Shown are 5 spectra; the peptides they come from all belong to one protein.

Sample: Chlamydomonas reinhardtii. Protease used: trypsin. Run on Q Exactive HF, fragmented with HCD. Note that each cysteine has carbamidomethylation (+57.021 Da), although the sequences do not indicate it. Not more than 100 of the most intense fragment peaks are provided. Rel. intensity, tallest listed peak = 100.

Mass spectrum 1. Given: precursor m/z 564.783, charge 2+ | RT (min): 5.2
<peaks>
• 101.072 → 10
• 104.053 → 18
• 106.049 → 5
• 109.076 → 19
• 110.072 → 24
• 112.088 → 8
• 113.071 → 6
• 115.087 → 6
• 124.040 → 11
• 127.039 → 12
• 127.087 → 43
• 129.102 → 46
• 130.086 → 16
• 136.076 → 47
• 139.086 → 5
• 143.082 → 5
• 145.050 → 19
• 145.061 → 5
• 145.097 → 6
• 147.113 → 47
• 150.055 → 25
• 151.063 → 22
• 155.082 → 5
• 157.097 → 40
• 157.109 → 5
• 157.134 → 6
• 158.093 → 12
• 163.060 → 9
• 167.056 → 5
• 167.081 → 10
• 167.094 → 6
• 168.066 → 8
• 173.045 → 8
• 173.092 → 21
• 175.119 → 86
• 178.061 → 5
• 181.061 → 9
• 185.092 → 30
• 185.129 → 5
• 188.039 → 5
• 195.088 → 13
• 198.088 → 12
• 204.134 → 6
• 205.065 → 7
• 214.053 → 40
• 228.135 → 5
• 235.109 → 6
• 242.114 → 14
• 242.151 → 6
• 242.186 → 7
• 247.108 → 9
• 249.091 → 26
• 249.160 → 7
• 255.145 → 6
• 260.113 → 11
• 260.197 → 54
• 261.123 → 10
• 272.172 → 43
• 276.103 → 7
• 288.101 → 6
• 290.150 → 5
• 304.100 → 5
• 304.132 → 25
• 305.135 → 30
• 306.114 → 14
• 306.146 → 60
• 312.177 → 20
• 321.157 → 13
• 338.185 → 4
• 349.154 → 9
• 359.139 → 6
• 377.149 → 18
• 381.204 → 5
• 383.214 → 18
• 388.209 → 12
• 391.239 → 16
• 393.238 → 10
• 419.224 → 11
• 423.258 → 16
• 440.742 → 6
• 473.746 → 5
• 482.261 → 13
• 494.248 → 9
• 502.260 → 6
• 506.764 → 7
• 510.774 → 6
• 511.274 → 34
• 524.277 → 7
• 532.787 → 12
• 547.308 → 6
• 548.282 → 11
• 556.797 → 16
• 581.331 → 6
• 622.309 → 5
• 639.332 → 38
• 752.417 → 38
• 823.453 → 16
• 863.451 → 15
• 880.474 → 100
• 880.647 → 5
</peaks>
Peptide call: TM[Oxidation]GALQQAHR (near certain)
Assigned peaks: 175.12 = y1; 312.18 = y2; 383.21 = y3; 511.27 = y4; 639.33 = y5; 752.42 = y6; 823.45 = y7; 880.47 = y8; 440.74 = y8^2; 249.09 = b2; 306.11 = b3; 377.15 = b4; 157.11 = y1-H2O; 158.09 = y1-NH3; 494.25 = y4-NH3; 622.31 = y5-NH3; 863.45 = y8-NH3; 185.09 = b2-CH4SO; 242.11 = b3-CH4SO; 288.10 = b3-H2O; 359.14 = b4-H2O; 349.15 = a4; 532.79 = p-CH4SO^2; 242.15 = internal-GAL; 276.10 = internal-M[Oxidation]GA; 101.07 = imm(Q); 104.05 = imm(M); 110.07 = imm(H); 112.09 = imm(R-NH3)

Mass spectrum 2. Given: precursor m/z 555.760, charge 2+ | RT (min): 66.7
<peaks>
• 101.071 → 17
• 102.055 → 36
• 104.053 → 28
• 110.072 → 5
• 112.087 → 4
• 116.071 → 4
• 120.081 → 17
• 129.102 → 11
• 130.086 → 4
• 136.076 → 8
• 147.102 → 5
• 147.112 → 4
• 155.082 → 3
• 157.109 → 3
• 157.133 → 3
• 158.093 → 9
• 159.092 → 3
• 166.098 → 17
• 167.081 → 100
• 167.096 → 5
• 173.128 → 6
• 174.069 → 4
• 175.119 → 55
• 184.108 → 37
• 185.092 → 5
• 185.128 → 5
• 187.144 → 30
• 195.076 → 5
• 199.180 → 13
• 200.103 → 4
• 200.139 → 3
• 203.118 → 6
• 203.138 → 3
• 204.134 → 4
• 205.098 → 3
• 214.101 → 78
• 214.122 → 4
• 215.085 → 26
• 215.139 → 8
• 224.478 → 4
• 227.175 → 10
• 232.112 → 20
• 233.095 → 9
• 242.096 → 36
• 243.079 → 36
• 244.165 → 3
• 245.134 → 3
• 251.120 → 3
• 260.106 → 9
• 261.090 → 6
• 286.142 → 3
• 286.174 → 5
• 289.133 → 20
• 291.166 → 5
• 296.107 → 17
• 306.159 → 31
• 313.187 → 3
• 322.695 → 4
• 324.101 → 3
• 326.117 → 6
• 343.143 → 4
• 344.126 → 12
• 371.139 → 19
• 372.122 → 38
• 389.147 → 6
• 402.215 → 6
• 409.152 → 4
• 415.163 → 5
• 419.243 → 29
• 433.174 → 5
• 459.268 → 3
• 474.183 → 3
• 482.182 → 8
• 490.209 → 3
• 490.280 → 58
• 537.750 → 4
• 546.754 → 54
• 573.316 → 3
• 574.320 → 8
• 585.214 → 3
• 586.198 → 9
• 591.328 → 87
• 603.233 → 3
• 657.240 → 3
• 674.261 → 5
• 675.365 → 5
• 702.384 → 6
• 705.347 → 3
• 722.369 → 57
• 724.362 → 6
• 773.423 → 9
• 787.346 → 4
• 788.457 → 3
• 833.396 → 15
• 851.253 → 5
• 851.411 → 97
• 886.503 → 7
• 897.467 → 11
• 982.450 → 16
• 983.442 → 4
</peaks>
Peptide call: QMEMTAIMR (near certain)
Assigned peaks: 175.12 = y1; 306.16 = y2; 419.24 = y3; 490.28 = y4; 591.33 = y5; 722.37 = y6; 851.41 = y7; 982.45 = y8; 260.11 = b2; 389.15 = b3; 157.11 = y1-H2O; 158.09 = y1-NH3; 289.13 = y2-NH3; 402.22 = y3-NH3; 573.32 = y5-H2O; 705.35 = y6-NH3; 833.40 = y7-H2O; 242.10 = b2-H2O; 243.08 = b2-NH3; 371.14 = b3-H2O; 372.12 = b3-NH3; 674.26 = b6-H2O; 787.35 = b7-H2O; 101.07 = a1; 232.11 = a2; 546.75 = p-H2O^2; 157.13 = internal-AI-CO; 185.13 = internal-AI; 205.10 = internal-MT-CO; 215.09 = internal-MT-H2O; 233.10 = internal-MT; 245.13 = internal-IM; 261.09 = internal-ME; 286.17 = internal-TAI; 433.17 = internal-EMTA; 102.06 = imm(E); 104.05 = imm(M); 112.09 = imm(R-NH3)

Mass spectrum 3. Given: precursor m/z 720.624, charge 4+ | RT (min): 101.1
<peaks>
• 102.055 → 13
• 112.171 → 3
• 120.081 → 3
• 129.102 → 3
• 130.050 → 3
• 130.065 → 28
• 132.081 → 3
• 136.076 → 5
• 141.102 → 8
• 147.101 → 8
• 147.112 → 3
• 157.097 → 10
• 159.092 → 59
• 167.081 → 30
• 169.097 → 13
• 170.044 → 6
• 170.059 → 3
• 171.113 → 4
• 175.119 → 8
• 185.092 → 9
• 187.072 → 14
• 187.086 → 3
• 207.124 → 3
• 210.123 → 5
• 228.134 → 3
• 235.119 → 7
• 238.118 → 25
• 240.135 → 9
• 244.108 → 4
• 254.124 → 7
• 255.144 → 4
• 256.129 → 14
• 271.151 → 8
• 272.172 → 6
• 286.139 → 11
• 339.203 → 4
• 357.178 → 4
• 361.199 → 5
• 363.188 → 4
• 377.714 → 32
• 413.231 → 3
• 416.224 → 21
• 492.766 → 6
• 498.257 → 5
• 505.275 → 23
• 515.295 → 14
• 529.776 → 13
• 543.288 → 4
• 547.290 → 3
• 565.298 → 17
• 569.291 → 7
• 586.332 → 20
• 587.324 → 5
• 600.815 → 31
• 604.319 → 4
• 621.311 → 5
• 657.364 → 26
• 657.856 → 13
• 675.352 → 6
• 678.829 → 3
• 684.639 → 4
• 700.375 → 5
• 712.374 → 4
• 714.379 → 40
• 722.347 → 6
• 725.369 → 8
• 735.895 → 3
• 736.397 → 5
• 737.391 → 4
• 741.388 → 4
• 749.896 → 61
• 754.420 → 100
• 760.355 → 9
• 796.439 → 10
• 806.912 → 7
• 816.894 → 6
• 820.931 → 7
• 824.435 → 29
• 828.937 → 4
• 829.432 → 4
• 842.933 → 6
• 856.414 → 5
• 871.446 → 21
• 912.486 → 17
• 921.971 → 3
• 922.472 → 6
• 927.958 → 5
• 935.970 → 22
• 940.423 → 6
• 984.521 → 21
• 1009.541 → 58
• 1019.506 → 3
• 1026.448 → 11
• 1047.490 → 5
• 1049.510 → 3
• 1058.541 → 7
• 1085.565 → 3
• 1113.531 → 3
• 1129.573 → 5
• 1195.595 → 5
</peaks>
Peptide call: NRPGTAGAVPHAALNAWGEPSAPAAVGSPR (near certain)
Assigned peaks: 175.12 = y1; 272.17 = y2; 416.22 = y4; 515.30 = y5; 586.33 = y6; 657.36 = y7; 754.42 = y8; 377.71 = y8^2; 413.23 = y9^2; 912.49 = y10; 1009.54 = y11; 505.28 = y11^2; 1195.60 = y13; 922.47 = y29^3; 271.15 = b2; 725.37 = b8; 363.19 = b8^2; 824.44 = b9; 1058.54 = b11; 529.78 = b11^2; 565.30 = b12^2; 600.82 = b13^2; 714.38 = b15^2; 749.90 = b16^2; 842.93 = b17^2; 871.45 = b18^2; 935.97 = b19^2; 255.14 = y2-NH3; 737.39 = y8-NH3; 254.12 = b2-NH3; 741.39 = b16-NH3^2; 1019.51 = b21-NH3^2; 796.44 = a9; 129.10 = internal-VG-CO; 141.10 = internal-AP-CO; 157.10 = internal-VG; 167.08 = internal-PS-H2O; 169.10 = internal-AP; 171.11 = internal-AV; 185.09 = internal-PS; 187.07 = internal-GE; 207.12 = internal-PH-CO; 228.13 = internal-LN; 235.12 = internal-PH; 238.12 = internal-PGT-H2O; 240.14 = internal-APA; 244.11 = internal-WG; 256.13 = internal-PGT; 339.20 = internal-PAAV; 604.32 = internal-PHAALN; 102.06 = imm(E); 159.09 = imm(W)

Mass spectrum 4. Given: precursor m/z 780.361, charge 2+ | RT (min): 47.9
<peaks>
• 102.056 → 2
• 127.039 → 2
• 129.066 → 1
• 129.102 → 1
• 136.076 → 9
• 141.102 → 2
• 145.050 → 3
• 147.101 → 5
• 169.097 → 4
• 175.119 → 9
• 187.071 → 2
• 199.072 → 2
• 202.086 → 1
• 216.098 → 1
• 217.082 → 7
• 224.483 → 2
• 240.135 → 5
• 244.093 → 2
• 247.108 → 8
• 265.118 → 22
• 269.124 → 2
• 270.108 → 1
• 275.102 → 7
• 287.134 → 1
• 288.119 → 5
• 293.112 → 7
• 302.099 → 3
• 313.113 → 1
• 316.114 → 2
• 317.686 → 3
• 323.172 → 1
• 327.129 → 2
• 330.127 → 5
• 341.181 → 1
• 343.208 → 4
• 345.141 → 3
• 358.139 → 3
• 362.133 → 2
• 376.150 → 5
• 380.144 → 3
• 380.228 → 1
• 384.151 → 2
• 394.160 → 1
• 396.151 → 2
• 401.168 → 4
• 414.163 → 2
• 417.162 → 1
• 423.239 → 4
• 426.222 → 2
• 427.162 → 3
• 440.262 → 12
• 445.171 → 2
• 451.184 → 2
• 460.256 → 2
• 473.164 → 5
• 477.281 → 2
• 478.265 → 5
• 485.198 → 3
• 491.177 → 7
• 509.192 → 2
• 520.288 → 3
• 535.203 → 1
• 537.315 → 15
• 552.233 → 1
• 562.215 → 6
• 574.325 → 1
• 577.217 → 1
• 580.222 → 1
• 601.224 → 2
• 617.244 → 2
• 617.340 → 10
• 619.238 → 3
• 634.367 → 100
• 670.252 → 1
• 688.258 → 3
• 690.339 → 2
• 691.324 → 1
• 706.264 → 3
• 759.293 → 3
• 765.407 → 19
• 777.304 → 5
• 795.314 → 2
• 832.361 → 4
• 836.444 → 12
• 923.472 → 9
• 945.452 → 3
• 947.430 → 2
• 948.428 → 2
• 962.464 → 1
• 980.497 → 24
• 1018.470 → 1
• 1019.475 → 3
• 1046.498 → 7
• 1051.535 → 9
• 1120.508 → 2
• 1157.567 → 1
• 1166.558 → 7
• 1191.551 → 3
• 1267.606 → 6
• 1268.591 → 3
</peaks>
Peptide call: EYTDAGSAMPPPPAR (near certain)
Assigned peaks: 175.12 = y1; 343.21 = y3; 440.26 = y4; 537.32 = y5; 634.37 = y6; 765.41 = y7; 836.44 = y8; 923.47 = y9; 980.50 = y10; 1051.54 = y11; 1166.56 = y12; 1267.61 = y13; 293.11 = b2; 394.16 = b3; 509.19 = b4; 580.22 = b5; 795.31 = b8; 423.24 = y4-NH3; 520.29 = y5-NH3; 617.34 = y6-NH3; 275.10 = b2-H2O; 376.15 = b3-H2O; 491.18 = b4-H2O; 562.22 = b5-H2O; 619.24 = b6-H2O; 706.26 = b7-H2O; 777.30 = b8-H2O; 102.06 = a1; 265.12 = a2; 552.23 = a5; 129.07 = internal-AG; 141.10 = internal-PA-CO; 169.10 = internal-PA; 187.07 = internal-DA; 199.07 = internal-TD-H2O; 216.10 = internal-AGS; 217.08 = internal-TD; 244.09 = internal-DAG; 270.11 = internal-TDA-H2O; 287.13 = internal-AGSA; 288.12 = internal-TDA; 345.14 = internal-TDAG; 362.13 = internal-YTD-H2O; 380.14 = internal-YTD; 451.18 = internal-YTDA; 460.26 = internal-PPPPA; 136.08 = imm(Y)

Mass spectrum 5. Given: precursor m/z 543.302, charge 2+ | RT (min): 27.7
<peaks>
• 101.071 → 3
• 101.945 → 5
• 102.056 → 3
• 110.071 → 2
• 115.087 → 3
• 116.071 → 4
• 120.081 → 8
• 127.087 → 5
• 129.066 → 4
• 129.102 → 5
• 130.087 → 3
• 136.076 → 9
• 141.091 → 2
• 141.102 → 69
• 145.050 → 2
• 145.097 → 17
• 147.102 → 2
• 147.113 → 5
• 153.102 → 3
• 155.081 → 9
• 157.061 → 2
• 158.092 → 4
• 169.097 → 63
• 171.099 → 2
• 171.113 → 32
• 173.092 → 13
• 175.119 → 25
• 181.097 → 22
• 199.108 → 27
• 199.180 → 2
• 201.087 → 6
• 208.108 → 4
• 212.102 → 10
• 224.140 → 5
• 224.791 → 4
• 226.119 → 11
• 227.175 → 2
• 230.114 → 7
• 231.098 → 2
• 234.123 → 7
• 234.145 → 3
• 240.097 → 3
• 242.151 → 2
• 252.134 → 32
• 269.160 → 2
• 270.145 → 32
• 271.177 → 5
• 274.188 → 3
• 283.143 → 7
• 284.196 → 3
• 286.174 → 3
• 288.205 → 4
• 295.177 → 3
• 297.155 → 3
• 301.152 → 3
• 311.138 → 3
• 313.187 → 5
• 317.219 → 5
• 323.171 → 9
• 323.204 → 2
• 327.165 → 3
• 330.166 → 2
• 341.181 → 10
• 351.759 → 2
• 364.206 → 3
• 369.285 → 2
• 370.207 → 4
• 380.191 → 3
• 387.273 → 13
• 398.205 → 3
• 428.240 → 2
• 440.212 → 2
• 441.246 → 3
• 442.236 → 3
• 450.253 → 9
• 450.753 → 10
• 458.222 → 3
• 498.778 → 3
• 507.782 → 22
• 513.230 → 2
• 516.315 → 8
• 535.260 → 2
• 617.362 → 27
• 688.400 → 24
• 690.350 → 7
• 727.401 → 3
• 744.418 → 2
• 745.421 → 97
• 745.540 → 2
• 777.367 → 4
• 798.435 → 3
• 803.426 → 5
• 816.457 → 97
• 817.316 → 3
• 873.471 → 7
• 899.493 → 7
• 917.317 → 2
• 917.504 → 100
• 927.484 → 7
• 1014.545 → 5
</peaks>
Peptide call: APTAGATEVLR (near certain)
Assigned peaks: 175.12 = y1; 288.21 = y2; 387.27 = y3; 516.32 = y4; 617.36 = y5; 688.40 = y6; 745.42 = y7; 816.46 = y8; 917.50 = y9; 507.78 = y10^2; 169.10 = b2; 270.15 = b3; 341.18 = b4; 398.21 = b5; 158.09 = y1-NH3; 271.18 = y2-NH3; 364.21 = y7-H2O^2; 899.49 = y9-H2O; 450.25 = y9-H2O^2; 498.78 = y10-H2O^2; 252.13 = b3-H2O; 323.17 = b4-H2O; 380.19 = b5-H2O; 141.10 = a2; 242.15 = a3; 313.19 = a4; 370.21 = a5; 101.07 = internal-AG-CO; 129.07 = internal-AG; 145.10 = internal-TA-CO; 155.08 = internal-TA-H2O; 171.11 = internal-PT-CO; 173.09 = internal-TA; 181.10 = internal-PT-H2O; 199.11 = internal-PT; 212.10 = internal-TAG-H2O; 230.11 = internal-TAG; 231.10 = internal-TE; 301.15 = internal-TAGA; 327.17 = internal-PTAG; 330.17 = internal-TEV; 102.06 = imm(E); 450.75 = y9-H2O^2+i

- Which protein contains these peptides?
  Uncharacterized protein (CHLRE_09g389150v5, A0A2K3DDM6).

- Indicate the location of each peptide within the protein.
  NRPGTAGAVPHAALNAWGEPSAPAAVGSPR (66-95), QMEMTAIMR (255-263), EYTDAGSAMPPPPAR (289-303), TMGALQQAHR (318-327), APTAGATEVLR (357-367).

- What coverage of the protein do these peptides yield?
  Coverage 6% (75/1287 residues).